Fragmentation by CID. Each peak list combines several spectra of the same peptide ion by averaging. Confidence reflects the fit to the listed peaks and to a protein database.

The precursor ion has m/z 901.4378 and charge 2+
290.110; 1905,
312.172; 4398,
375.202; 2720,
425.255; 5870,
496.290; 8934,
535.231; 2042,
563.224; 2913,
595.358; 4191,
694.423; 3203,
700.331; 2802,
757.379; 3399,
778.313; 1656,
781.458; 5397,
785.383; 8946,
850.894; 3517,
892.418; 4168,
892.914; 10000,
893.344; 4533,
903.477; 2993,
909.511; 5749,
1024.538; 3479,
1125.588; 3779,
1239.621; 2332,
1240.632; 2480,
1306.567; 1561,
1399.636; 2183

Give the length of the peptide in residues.
The peptide has 16 residues.

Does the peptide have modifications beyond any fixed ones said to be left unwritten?
Yes. Present: carbamidomethylation on C5.

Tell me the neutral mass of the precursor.
1800.861 Da, which is the difference m/z − 1.00728 multiplied by 2.

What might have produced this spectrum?
TMGLC(+57.02)NTDQSVVALHR (prob. 99%)

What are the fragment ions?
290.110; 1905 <b3+>,
312.172; 4398 <y2+>,
375.202; 2720 <unknown>,
425.255; 5870 <y3+>,
496.290; 8934 <y4+>,
535.231; 2042 <a5+>,
563.224; 2913 <b5+>,
595.358; 4191 <y5+>,
694.423; 3203 <y6+>,
700.331; 2802 <y12++>,
757.379; 3399 <unknown>,
778.313; 1656 <b7+>,
781.458; 5397 <y7+>,
785.383; 8946 <y14++>,
850.894; 3517 <y15++>,
892.418; 4168 <p-H2O++>,
892.914; 10000 <p-NH3++>,
893.344; 4533 <b8+>,
903.477; 2993 <unknown>,
909.511; 5749 <y8+>,
1024.538; 3479 <y9+>,
1125.588; 3779 <y10+>,
1239.621; 2332 <y11+>,
1240.632; 2480 <y11+ isotope>,
1306.567; 1561 <b12+>,
1399.636; 2183 <y12+>

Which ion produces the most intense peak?
m/z: 892.914 | Ion: p-NH3++ | Description: the whole peptide after loss of ammonia

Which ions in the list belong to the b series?
b3, b5, b7, b8 and b12.